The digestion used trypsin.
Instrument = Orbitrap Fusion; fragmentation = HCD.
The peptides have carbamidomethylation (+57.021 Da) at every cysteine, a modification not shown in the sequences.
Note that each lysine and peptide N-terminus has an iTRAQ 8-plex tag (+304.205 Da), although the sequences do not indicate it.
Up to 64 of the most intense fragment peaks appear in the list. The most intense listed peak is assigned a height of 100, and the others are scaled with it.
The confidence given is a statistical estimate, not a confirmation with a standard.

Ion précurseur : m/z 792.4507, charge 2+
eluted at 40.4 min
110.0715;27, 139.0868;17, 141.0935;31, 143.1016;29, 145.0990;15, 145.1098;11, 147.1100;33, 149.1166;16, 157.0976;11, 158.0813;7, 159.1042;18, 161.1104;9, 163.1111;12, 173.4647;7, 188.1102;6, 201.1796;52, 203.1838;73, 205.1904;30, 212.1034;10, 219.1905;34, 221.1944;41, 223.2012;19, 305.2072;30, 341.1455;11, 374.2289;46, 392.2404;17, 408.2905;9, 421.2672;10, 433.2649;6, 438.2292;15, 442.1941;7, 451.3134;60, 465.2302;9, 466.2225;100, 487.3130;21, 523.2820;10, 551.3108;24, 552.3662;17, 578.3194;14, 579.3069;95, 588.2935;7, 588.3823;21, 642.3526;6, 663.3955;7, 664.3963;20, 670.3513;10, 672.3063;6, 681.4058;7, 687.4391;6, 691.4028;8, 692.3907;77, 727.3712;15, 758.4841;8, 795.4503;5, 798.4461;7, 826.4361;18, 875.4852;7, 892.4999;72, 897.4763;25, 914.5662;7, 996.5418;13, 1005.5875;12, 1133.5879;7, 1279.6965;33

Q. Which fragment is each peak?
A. 451.3134 y1 +K; 588.3823 y2 +H; 687.4391 y3 +V; 758.4841 y4 +A; 914.5662 y6 +GV; 392.2404 b1 +S; 523.2820 b2 +M; 670.3513 b3 +F; 727.3712 b4 +G; 826.4361 b5 +V; 897.4763 b6 +A; 996.5418 b7 +V; 1133.5879 b8 +H; 642.3526 a3; 798.4461 a5; 110.0715 H immonium

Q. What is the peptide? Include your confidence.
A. SMFGVAVHK
Assignment confidence: high

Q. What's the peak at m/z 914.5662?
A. The ion y6 accounts for m/z 914.5662: the last 6 residues (GVAVHK), charge 1+.

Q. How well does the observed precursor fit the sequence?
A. The m/z calculates to 792.4630, so the error is -15.5 ppm.

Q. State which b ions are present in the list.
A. b1, b2, b3, b4, b5, b6, b7 and b8.